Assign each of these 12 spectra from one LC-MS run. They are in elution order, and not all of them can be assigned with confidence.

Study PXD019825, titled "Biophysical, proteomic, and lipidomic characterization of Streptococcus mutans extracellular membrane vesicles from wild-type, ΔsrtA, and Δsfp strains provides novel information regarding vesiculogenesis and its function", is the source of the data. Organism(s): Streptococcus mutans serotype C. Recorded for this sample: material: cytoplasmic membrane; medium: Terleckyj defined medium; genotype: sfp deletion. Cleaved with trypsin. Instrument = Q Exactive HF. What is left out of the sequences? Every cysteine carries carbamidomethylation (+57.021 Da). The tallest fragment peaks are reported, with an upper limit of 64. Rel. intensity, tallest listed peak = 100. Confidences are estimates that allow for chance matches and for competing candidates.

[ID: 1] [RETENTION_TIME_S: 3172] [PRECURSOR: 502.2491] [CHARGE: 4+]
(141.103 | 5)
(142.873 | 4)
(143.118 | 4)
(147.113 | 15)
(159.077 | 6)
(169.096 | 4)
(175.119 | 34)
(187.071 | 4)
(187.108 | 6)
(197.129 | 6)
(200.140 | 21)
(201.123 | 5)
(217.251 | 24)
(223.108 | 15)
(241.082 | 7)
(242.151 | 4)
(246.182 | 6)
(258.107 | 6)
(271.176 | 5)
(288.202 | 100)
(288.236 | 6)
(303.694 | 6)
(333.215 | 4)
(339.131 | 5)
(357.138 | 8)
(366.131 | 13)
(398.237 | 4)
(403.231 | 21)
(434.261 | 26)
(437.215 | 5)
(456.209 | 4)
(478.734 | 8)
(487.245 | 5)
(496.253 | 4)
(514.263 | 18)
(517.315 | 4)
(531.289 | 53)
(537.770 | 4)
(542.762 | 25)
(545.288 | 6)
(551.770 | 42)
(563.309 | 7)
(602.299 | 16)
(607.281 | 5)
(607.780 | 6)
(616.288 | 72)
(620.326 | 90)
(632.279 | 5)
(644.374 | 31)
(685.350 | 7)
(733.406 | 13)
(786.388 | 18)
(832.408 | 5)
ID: LTDRYHSTQEMLQDLR (confidence 0.99)
Mods: none; Source protein: Serine/threonine-protein kinase StkP (pknB, A0AAX1K050)
Fragment ions:
| m/z | ion |
|---|---|
| 175.119 | y1 |
| 197.129 | b2-H2O |
| 242.151 | internal-LQ |
| 258.107 | internal-QE |
| 271.176 | y2-NH3 |
| 288.202 | y2 |
| 403.231 | y3 |
| 437.215 | b7++ |
| 478.734 | b8-H2O++ |
| 514.263 | y4-NH3 |
| 531.289 | y4 |
| 542.762 | b9-H2O++ |
| 551.770 | b9++ |
| 607.281 | b10-H2O++ |
| 607.780 | b10-NH3++ |
| 616.288 | b10++ |
| 644.374 | y5 |
| 786.388 | b6 |
Probable co-eluting peptide: AKQLFKEGLQEIGETSVK, 4+, precursor 502.03. Ions: y1 147.113, b2 200.140, y2 246.182, y3 333.215, y4 434.261, y6 620.326, y7 733.406

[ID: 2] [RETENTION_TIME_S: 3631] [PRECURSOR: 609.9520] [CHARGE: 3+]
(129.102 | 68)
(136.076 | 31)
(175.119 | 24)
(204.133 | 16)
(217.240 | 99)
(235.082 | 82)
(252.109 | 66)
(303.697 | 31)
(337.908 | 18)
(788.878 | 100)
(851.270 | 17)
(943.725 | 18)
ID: NHPELDEEAREWFR (confidence 0.60); or anything else (confidence 0.40)
Fragment ions:
| m/z | ion |
|---|---|
| 175.119 | y1 |
| 235.082 | b2-NH3 |
| 252.109 | b2 |
| 788.878 | y12++ |

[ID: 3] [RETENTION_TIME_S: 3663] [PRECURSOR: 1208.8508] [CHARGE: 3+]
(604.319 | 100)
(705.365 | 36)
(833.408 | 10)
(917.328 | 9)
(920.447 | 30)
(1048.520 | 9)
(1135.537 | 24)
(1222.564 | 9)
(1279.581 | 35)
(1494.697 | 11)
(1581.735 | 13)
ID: EGQSNSYNAGGNNNFGGNNFSSQGSSQSQTPNFAR (confidence 0.90)
Mods: none; Source protein: Single-stranded DNA-binding protein (ssb, Q8DSD8)
Fragment ions:
| m/z | ion |
|---|---|
| 604.319 | y5 |
| 705.365 | y6 |
| 920.447 | y8 |
| 1048.520 | y9 |
| 1135.537 | y10 |
| 1222.564 | y11 |
| 1279.581 | y12 |
| 1494.697 | y14 |
| 1581.735 | y15 |

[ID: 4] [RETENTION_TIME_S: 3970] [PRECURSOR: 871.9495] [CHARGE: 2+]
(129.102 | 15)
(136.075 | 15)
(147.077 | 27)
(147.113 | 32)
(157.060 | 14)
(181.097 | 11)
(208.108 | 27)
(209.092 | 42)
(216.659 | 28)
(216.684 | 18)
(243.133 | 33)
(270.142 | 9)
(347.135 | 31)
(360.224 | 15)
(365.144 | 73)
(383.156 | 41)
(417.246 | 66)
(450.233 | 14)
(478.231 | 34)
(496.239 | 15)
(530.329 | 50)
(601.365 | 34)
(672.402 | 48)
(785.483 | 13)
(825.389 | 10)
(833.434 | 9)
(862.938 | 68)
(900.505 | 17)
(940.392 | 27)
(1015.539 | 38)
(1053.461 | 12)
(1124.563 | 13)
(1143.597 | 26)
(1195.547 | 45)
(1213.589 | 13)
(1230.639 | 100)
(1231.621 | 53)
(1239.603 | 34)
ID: QPSSLSQDDIAALGNVK (confidence 0.99)
Mods: none; Source protein: Glucosyltransferase-SI (gtfC, P13470)
Fragment ions:
| m/z | ion |
|---|---|
| 129.102 | y1-H2O |
| 147.113 | y1 |
| 208.108 | b2-H2O |
| 209.092 | b2-NH3 |
| 360.224 | y3 |
| 383.156 | b4-NH3 |
| 417.246 | y4 |
| 496.239 | b5-NH3 |
| 530.329 | y5 |
| 601.365 | y6 |
| 672.402 | y7 |
| 785.483 | y8 |
| 862.938 | precursor-H2O++ |
| 900.505 | y9 |
| 940.392 | b9-H2O |
| 1015.539 | y10 |
| 1143.597 | y11 |
| 1195.547 | b12-H2O |
| 1230.639 | y12 |

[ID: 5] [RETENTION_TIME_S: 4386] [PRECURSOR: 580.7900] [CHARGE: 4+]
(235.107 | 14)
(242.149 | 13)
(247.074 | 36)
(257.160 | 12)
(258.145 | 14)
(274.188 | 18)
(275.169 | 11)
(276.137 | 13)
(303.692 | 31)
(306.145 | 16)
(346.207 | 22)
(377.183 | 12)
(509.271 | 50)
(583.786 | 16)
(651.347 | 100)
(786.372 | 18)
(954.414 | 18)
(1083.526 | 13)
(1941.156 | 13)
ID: MDLQANKEHVFQEVAAYAQK (confidence 0.90)
Mods: none; Source protein: Pyridoxal phosphate homeostasis protein (IGS65_005175, A0AAX1K0M3)
Fragment ions:
| m/z | ion |
|---|---|
| 235.107 | internal-AY |
| 242.149 | internal-LQ |
| 247.074 | b2 |
| 257.160 | y2-H2O |
| 258.145 | y2-NH3 |
| 275.169 | y2 |
| 306.145 | internal-AAY |
| 346.207 | y3 |
| 377.183 | internal-AAYA |
| 509.271 | y4 |
| 583.786 | b10++ |
| 651.347 | y6 |

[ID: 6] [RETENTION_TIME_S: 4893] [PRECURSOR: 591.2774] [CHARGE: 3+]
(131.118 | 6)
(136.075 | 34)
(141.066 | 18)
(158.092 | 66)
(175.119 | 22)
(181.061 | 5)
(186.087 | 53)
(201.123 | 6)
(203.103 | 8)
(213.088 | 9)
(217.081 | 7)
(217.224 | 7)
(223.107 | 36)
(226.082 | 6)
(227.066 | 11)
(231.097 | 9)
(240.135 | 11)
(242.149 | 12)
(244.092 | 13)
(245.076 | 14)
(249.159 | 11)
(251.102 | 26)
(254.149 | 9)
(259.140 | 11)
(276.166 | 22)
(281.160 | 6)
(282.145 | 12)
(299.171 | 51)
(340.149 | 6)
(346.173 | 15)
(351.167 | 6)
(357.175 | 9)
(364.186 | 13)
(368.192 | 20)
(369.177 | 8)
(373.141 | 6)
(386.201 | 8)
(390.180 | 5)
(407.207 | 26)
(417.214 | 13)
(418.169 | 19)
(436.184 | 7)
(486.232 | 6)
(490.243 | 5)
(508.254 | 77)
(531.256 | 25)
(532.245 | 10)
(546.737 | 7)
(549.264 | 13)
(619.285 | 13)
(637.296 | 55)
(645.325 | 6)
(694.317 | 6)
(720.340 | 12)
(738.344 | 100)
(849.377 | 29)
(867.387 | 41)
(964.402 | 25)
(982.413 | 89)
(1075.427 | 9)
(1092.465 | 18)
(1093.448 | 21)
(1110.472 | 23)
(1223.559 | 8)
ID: NAISYLQDETETMTR (confidence 0.99)
Mods: none; Source protein: Aldehyde-alcohol dehydrogenase (adhE, A0AAX1K2M4)
Fragment ions:
| m/z | ion |
|---|---|
| 136.075 | immonium Y |
| 158.092 | a2 |
| 175.119 | y1 |
| 186.087 | b2 |
| 201.123 | internal-IS |
| 203.103 | internal-ET-CO |
| 213.088 | internal-ET-H2O |
| 217.081 | internal-DE-CO |
| 223.107 | internal-SY-CO |
| 227.066 | internal-DE-H2O |
| 231.097 | internal-ET |
| 242.149 | internal-LQ |
| 244.092 | internal-QD |
| 245.076 | internal-DE |
| 251.102 | internal-SY |
| 259.140 | y2-NH3 |
| 276.166 | y2 |
| 281.160 | b3-H2O |
| 282.145 | b3-NH3 |
| 299.171 | b3 |
| 346.173 | internal-ISY-H2O |
| 357.175 | internal-LQD |
| 364.186 | internal-ISY |
| 368.192 | b4-H2O |
| 369.177 | b4-NH3 |
| 386.201 | b4 |
| 390.180 | y3-NH3 |
| 407.207 | y3 |
| 490.243 | y4-H2O |
| 508.254 | y4 |
| 531.256 | b5-H2O |
| 532.245 | b5-NH3 |
| 546.737 | y9-H2O++ |
| 549.264 | b5 |
| 619.285 | y5-H2O |
| 637.296 | y5 |
| 645.325 | b6-NH3 |
| 720.340 | y6-H2O |
| 738.344 | y6 |
| 849.377 | y7-H2O |
| 867.387 | y7 |
| 964.402 | y8-H2O |
| 982.413 | y8 |
| 1092.465 | y9-H2O |
| 1093.448 | y9-NH3 |
| 1110.472 | y9 |
| 1223.559 | y10 |

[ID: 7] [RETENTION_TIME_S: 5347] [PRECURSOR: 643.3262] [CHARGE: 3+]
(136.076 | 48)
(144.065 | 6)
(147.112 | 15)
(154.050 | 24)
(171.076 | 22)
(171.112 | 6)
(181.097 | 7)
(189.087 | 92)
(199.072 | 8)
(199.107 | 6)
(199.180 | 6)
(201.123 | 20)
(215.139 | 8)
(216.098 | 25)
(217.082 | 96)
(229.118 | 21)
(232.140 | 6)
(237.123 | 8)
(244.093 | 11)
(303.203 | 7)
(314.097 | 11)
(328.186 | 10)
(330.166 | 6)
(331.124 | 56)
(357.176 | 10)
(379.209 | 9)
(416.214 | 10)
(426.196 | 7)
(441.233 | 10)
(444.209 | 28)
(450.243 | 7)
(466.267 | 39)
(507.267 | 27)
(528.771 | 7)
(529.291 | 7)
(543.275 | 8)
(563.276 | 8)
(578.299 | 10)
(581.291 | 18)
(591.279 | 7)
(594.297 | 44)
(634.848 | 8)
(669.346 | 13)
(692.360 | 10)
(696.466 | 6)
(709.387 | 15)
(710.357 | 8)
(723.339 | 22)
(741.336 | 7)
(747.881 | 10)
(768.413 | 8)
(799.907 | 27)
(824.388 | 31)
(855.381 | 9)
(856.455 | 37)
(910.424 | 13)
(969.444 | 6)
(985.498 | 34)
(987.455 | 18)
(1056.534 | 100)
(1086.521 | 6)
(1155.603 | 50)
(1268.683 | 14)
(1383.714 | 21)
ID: SEISQDLVAEFKDYGVK (confidence 0.99)
Mods: none; Source protein: 3-oxoacyl-[acyl-carrier-protein] reductase (fabG, A0AAX1K2C8)
Fragment ions:
| m/z | ion |
|---|---|
| 136.076 | immonium Y |
| 147.112 | y1 |
| 171.112 | internal-VA |
| 189.087 | a2 |
| 199.072 | b2-H2O |
| 201.123 | internal-IS |
| 216.098 | internal-SQ |
| 217.082 | b2 |
| 229.118 | internal-DL |
| 244.093 | internal-QD |
| 303.203 | y3 |
| 328.186 | internal-DLV |
| 330.166 | b3 |
| 331.124 | internal-SQD |
| 357.176 | internal-QDL |
| 444.209 | internal-ISQD |
| 466.267 | y4 |
| 528.771 | y9++ |
| 563.276 | y5-H2O |
| 581.291 | y5 |
| 634.848 | y11++ |
| 692.360 | y12++ |
| 709.387 | y6 |
| 723.339 | b13-NH3++ |
| 747.881 | y13-NH3++ |
| 799.907 | y14++ |
| 856.455 | y7 |
| 985.498 | y8 |
| 1056.534 | y9 |
| 1155.603 | y10 |
| 1268.683 | y11 |
| 1383.714 | y12 |
Probable co-eluting peptide: GNPTLEVEVYTESGAFGR, 3+, precursor 642.65. Ions: y2 232.140, y3 379.209, y4 450.243, y5 507.267, y6 594.297, y8 824.388, y9 987.455, y10 1086.521

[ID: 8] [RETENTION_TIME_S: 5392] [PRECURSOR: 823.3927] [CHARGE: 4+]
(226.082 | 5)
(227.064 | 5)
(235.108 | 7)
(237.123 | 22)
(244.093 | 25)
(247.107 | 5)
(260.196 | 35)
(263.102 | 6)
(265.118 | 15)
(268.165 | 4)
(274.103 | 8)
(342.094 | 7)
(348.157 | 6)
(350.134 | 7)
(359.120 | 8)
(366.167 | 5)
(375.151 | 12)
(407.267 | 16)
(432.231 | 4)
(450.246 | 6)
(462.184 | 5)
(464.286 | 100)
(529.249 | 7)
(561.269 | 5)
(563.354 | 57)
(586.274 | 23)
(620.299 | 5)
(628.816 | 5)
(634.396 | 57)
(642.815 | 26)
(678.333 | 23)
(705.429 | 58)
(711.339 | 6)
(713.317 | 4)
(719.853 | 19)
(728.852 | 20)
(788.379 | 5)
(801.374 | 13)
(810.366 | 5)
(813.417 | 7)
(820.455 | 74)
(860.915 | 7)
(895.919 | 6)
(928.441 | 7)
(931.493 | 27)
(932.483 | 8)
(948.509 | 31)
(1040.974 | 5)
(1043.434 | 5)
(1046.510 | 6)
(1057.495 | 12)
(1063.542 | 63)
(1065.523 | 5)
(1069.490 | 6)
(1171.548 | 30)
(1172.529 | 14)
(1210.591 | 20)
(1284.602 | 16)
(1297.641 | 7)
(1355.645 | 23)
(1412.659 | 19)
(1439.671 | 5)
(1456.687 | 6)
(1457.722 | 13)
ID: KSPHSLYDENLATYTSADSFDQDAAVGFIK (confidence 0.99)
Mods: none; Source protein: Argininosuccinate synthase (argG, Q8CWZ0)
Fragment ions:
| m/z | ion |
|---|---|
| 226.082 | internal-EN-H2O |
| 235.108 | internal-SF |
| 237.123 | internal-TY-CO |
| 244.093 | internal-EN |
| 247.107 | internal-TY-H2O |
| 260.196 | y2 |
| 263.102 | internal-FD |
| 265.118 | internal-TY |
| 274.103 | internal-SAD |
| 348.157 | internal-TYT-H2O |
| 350.134 | internal-DSF |
| 359.120 | internal-DEN |
| 366.167 | internal-TYT |
| 375.151 | internal-TSAD |
| 407.267 | y3 |
| 432.231 | b4-H2O |
| 450.246 | b4 |
| 464.286 | y4 |
| 529.249 | b9++ |
| 563.354 | y5 |
| 586.274 | b10++ |
| 634.396 | y6 |
| 642.815 | b11++ |
| 678.333 | b12++ |
| 705.429 | y7 |
| 719.853 | b13-H2O++ |
| 728.852 | b13++ |
| 801.374 | b14-H2O++ |
| 813.417 | b7 |
| 820.455 | y8 |
| 860.915 | b15++ |
| 895.919 | b16-NH3++ |
| 928.441 | b8 |
| 931.493 | y9-NH3 |
| 948.509 | y9 |
| 1040.974 | b19++ |
| 1046.510 | y10-NH3 |
| 1057.495 | b9 |
| 1063.542 | y10 |
| 1171.548 | b10 |
| 1210.591 | y11 |
| 1284.602 | b11 |
| 1297.641 | y12 |
| 1355.645 | b12 |
| 1412.659 | y13 |
| 1439.671 | b13-NH3 |
| 1456.687 | b13 |

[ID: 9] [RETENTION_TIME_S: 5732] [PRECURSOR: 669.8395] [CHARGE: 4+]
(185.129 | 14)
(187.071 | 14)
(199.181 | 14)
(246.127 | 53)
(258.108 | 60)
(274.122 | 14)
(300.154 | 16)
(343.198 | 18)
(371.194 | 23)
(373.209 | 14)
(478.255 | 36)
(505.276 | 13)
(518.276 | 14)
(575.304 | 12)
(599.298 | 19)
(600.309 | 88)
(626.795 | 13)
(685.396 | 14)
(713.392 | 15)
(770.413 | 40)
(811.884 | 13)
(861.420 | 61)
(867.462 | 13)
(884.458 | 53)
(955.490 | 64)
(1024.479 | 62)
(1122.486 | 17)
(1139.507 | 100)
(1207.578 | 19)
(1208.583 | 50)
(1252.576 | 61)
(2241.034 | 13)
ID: VRETNLGNAVADALLDYGQTGFSHK (confidence 0.99)
Mods: none; Source protein: 5'-nucleotidase C-terminal domain-containing protein (IGS65_002255, A0AAX1K3E7)
Fragment ions:
| m/z | ion |
|---|---|
| 185.129 | internal-AL |
| 187.071 | internal-AD |
| 258.108 | internal-ADA |
| 300.154 | internal-DAL |
| 371.194 | internal-ADAL |
| 478.255 | b9++ |
| 518.276 | y4 |
| 600.309 | b5 |
| 626.795 | y11++ |
| 685.396 | a6 |
| 713.392 | b6 |
| 770.413 | b7 |
| 811.884 | y15++ |
| 861.420 | y8 |
| 884.458 | b8 |
| 955.490 | b9 |
| 1024.479 | y9 |
| 1122.486 | y10-NH3 |
| 1139.507 | y10 |
| 1252.576 | y11 |

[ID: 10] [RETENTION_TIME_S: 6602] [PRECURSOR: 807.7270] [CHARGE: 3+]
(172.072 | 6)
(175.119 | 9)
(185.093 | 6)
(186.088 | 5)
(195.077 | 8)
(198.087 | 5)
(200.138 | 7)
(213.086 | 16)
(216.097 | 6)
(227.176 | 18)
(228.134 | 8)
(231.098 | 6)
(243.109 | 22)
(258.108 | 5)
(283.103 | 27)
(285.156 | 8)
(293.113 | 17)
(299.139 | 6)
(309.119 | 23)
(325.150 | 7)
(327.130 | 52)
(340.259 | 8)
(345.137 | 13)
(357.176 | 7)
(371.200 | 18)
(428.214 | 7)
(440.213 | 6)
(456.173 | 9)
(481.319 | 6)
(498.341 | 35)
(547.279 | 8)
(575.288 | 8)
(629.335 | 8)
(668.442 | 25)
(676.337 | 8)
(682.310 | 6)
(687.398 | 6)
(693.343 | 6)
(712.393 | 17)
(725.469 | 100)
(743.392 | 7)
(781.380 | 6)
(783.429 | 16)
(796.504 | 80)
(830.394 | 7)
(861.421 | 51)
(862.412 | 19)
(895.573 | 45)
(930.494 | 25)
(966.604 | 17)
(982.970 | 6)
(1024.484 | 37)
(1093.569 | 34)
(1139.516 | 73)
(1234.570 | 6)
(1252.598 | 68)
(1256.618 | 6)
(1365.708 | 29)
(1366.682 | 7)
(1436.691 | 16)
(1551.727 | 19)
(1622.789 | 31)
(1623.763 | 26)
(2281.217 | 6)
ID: ETNLGNAVADALLDYGQTGFSHK (confidence 0.99)
Mods: none; Source protein: 5'-nucleotidase C-terminal domain-containing protein (IGS65_002255, A0AAX1K3E7)
Fragment ions:
| m/z | ion |
|---|---|
| 213.086 | b2-H2O |
| 231.098 | b2 |
| 243.109 | internal-GNA |
| 258.108 | internal-ADA |
| 285.156 | internal-NLG |
| 327.130 | b3-H2O |
| 345.137 | b3 |
| 357.176 | internal-AVAD |
| 371.200 | y3 |
| 440.213 | b4-H2O |
| 575.288 | y5 |
| 676.337 | y6 |
| 682.310 | b7-H2O |
| 781.380 | b8-H2O |
| 861.421 | y8 |
| 1024.484 | y9 |
| 1139.516 | y10 |
| 1234.570 | y11-H2O |
| 1252.598 | y11 |
| 1436.691 | y13 |
| 1551.727 | y14 |
| 1622.789 | y15 |
Probable co-eluting peptide: LAQDKGVAFYYEAAVAGGIPILR, 3+, precursor 808.11. Ions: y1 175.119, b4 428.214, y4 498.341, y6 668.442, b7 712.393, y7 725.469, b8 783.429, y8 796.504, y9 895.573, y10 966.604, b10 1093.569, b11 1256.618

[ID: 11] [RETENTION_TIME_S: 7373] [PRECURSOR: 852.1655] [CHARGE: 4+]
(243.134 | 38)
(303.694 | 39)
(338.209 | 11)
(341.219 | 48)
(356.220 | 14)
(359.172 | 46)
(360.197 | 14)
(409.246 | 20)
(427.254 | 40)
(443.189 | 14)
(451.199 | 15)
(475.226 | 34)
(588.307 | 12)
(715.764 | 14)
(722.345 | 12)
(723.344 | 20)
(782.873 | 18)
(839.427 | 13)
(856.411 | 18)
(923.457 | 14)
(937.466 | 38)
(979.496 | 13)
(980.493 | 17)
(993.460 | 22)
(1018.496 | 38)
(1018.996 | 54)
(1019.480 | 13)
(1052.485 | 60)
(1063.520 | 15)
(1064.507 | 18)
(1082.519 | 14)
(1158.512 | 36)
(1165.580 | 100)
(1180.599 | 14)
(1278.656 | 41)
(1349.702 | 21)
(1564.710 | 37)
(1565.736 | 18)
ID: NSSQDAINAAADVLPNFLGGSADLAHSNMTYIK (confidence 0.60); or anything else (confidence 0.40)
Fragment ions:
| m/z | ion |
|---|---|
| 782.873 | y15++ |
| 839.427 | y16++ |
| 856.411 | y7 |
| 1018.496 | y19++ |
| 1018.996 | y19++ isotope |
| 1064.507 | y9 |
| 1158.512 | b12 |
| 1564.710 | b16-NH3 |

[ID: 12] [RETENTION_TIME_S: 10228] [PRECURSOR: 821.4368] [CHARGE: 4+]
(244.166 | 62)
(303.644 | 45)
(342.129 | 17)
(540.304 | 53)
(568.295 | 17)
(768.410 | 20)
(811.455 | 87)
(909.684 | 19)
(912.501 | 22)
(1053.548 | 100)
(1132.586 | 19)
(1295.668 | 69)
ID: SPLELIDLGDIELLMLQQEGYTPEDILPK (confidence 0.90)
Mods: none; Source protein: Glutathione biosynthesis bifunctional protein GshAB (gshAB, A0AAX1K0U3)
Fragment ions:
| m/z | ion |
|---|---|
| 244.166 | y2 |
| 342.129 | internal-PED |
| 540.304 | b5 |
| 568.295 | internal-PEDIL |
| 768.410 | b7 |
| 811.455 | y7 |
| 912.501 | y8 |
| 1053.548 | b10 |
| 1132.586 | y10 |
| 1295.668 | b12 |